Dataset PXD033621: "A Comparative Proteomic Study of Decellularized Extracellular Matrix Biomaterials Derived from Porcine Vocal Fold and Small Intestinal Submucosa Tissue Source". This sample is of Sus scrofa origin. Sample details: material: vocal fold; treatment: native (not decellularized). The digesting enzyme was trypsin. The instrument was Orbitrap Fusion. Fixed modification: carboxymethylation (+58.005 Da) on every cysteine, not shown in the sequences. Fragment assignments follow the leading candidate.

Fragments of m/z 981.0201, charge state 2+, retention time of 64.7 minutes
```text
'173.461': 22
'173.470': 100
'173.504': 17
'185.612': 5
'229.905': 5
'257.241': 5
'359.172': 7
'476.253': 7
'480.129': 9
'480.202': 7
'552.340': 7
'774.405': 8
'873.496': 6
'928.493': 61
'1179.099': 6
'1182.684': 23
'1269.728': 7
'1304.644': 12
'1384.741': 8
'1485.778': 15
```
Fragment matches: {"774.405": "y7", "873.496": "y8 +V", "1182.684": "y11 +PVL", "1269.728": "y12 +S", "1384.741": "y13 +D", "1485.778": "y14 +T", "476.253": "b4", "359.172": "b3-H2O"}
Plausible peptides:
- FTQVTDSPVLVQAQVNSK, probability 90%
Modified residues: none; Precursor error: -0.5 ppm; Matched intensity: 24%; Bond coverage: 6 of 17; Order not fixed by the main ion series: F1-V4, P8-L10, Q12-K18